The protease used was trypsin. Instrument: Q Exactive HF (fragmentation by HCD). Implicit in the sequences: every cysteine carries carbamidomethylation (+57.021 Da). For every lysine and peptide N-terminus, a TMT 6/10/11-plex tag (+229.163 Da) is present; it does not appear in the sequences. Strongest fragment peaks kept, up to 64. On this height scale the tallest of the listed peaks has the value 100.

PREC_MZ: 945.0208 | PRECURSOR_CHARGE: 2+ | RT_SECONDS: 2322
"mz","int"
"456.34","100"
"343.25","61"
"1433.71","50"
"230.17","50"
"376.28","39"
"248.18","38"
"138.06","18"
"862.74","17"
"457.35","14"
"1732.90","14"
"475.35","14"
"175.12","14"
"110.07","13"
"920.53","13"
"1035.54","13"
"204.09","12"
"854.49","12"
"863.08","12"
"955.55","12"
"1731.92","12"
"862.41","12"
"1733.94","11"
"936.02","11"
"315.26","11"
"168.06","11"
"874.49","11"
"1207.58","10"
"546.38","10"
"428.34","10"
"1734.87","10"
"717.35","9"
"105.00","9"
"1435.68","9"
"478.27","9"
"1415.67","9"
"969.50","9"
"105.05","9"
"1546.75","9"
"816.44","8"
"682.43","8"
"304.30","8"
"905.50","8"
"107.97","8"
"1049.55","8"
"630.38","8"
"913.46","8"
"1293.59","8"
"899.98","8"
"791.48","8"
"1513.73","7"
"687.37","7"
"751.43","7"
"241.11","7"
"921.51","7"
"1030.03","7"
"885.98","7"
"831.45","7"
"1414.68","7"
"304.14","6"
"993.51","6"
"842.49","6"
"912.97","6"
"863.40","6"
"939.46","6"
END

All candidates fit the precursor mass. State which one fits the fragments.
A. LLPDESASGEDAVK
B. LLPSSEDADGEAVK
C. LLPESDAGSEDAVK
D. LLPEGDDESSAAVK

Option D: LLPEGDDESSAAVK. Series b and y, matched ions: 9 for A, 9 for B, 11 for C and 16 for D.

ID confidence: 0.99
Explained peaks:
tag ion: 230.17
a1: 315.26
b1: 343.25
y1: 376.28
a2: 428.34
b2: 456.34
y2: 475.35
y3: 546.38
b4: 682.43
y12++: 717.35
y6: 791.48
b6: 854.49
y7: 920.53
parent-H2O++: 936.02
b7: 969.50
y8: 1035.54
y10: 1207.58
b12: 1414.68
y12-H2O: 1415.67
y12: 1433.71
b13: 1513.73